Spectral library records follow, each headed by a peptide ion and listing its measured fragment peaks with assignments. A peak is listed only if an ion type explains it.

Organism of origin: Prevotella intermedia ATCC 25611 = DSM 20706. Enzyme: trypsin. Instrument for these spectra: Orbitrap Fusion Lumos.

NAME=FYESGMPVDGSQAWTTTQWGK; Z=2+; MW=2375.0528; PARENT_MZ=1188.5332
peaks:
mz[120.080] = 22 "immonium F"; mz[136.075] = 50 "immonium Y"
mz[169.133] = 25 "PV-CO internal"; mz[197.128] = 17 "PV internal"
mz[204.134] = 23 "y2"; mz[283.144] = 91 "a2"
mz[311.138] = 37 "b2"; mz[390.213] = 48 "y3"
mz[501.243] = 27 "y4-NH3"; mz[584.270] = 23 "PVDGSQ internal"
mz[619.317] = 33 "y5"; mz[720.370] = 36 "y6"
mz[821.414] = 77 "y7"; mz[1007.488] = 54 "y8"
mz[1078.536] = 32 "y9"; mz[1206.598] = 20 "y10"
mz[1350.636] = 48 "y12"; mz[1465.666] = 70 "y13"
mz[1661.789] = 88 "y15"; mz[1662.789] = 100 "y15 M+1"
Probability: 0.99

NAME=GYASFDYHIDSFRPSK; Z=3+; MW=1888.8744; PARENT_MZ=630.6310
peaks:
mz[110.071] = 7 "immonium H"; mz[120.080] = 7 "immonium F"
mz[129.102] = 6 "y1-H2O"; mz[136.075] = 48 "immonium Y"
mz[193.097] = 100 "a2"; mz[221.092] = 40 "b2"
mz[292.130] = 9 "b3"; mz[350.135] = 10 "SFD internal"
mz[543.790] = 11 "y9++"; mz[625.321] = 17 "y10++"
mz[682.835] = 12 "y11++"; mz[721.401] = 14 "y6"
mz[756.371] = 10 "y12++"; mz[756.870] = 14 "y12++ M+1"
mz[790.880] = 7 "y13-H2O++"; mz[799.885] = 33 "y13++"
mz[826.398] = 9 "y14-H2O++"; mz[835.404] = 51 "y14++"
mz[836.420] = 42 "y7"; mz[949.511] = 28 "y8"
mz[1086.572] = 13 "y9"
Probability: 0.99

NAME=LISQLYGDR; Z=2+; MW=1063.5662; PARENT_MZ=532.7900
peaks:
mz[86.097] = 41 "immonium L/I"; mz[101.071] = 3 "immonium Q"
mz[136.076] = 14 "immonium Y"; mz[175.120] = 12 "y1"
mz[199.182] = 59 "a2"; mz[201.124] = 2 "IS internal"
mz[216.099] = 8 "SQ internal"; mz[227.177] = 16 "b2"
mz[314.210] = 3 "b3"; mz[329.185] = 4 "ISQ internal"
mz[347.170] = 7 "y3"; mz[493.205] = 2 "y4-NH3"
mz[510.234] = 18 "y4"; mz[623.319] = 18 "y5"
mz[734.355] = 3 "y6-NH3"; mz[751.378] = 10 "y6"
mz[820.403] = 3 "y7-H2O"; mz[821.390] = 3 "y7-NH3"
mz[838.411] = 100 "y7"; mz[951.496] = 6 "y8"
Probability: 0.99

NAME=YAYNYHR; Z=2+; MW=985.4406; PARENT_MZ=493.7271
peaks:
mz[110.071] = 3 "immonium H"; mz[136.076] = 100 "immonium Y"
mz[175.119] = 15 "y1"; mz[207.113] = 42 "a2"
mz[235.108] = 15 "b2"; mz[250.118] = 1 "YN-CO internal"
mz[278.114] = 3 "YN internal"; mz[301.129] = 1 "YH internal"
mz[312.178] = 7 "y2"; mz[368.165] = 2 "y5-NH3++"
mz[376.677] = 6 "y5++"; mz[398.171] = 1 "b3"
mz[412.196] = 4 "y6++"; mz[458.214] = 1 "y3-NH3"
mz[475.241] = 10 "y3"; mz[485.218] = 1 "p-NH3++"
mz[485.716] = 1 "p-NH3++ M+1"; mz[572.257] = 4 "y4-NH3"
mz[589.284] = 24 "y4"; mz[735.321] = 4 "y5-NH3"
mz[752.347] = 36 "y5"; mz[806.358] = 2 "y6-NH3"
mz[823.383] = 19 "y6"
Probability: 0.99